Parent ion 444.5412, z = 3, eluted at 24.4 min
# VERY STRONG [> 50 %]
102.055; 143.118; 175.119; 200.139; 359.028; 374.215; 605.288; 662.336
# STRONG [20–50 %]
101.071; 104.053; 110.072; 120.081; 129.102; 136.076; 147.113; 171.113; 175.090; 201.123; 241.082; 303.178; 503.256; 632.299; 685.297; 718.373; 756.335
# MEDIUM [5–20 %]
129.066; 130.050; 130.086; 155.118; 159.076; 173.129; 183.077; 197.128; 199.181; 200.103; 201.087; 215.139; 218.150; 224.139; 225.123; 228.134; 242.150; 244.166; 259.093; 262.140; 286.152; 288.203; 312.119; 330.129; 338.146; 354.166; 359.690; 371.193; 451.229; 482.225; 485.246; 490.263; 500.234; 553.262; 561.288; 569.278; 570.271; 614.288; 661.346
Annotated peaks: 101.071 a1, 102.055 Imm-E, 175.119 y1, 224.139 b2-H2O, 225.123 b2-NH3, 242.150 b2, 286.152 y2-NH3, 303.178 y2, 312.119 internal EEA-H2O, 330.129 internal EEA, 354.166 b3-NH3, 371.193 b3, 374.215 y3, 482.225 b4-H2O, 485.246 y4-H2O, 500.234 b4, 503.256 y4, 553.262 b5-H2O, 614.288 y5-H2O, 632.299 y5
Likeliest peptide: QLEEAEEEAQR (0.99)
PTMs: none
Theoretical neutral mass: 1330.6001 Da
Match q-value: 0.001
Protein's organism: Mus musculus
Precursor neutral mass: 1330.602 Da
Residues the ladder does not order: Q1-L2, A5-E6

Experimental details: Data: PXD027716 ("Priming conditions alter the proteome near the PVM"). The sample was obtained from Mus musculus. Sample conditions: strain: T. gondii ME49 expressing GFP and luciferase; material: bone marrow-derived dendritic cells; treatment: Toxoplasma gondii infection; time: 2 h post-infection. The enzyme used for digestion was trypsin. For these measurements the instrument was Q Exactive HF and fragmentation was done by HCD.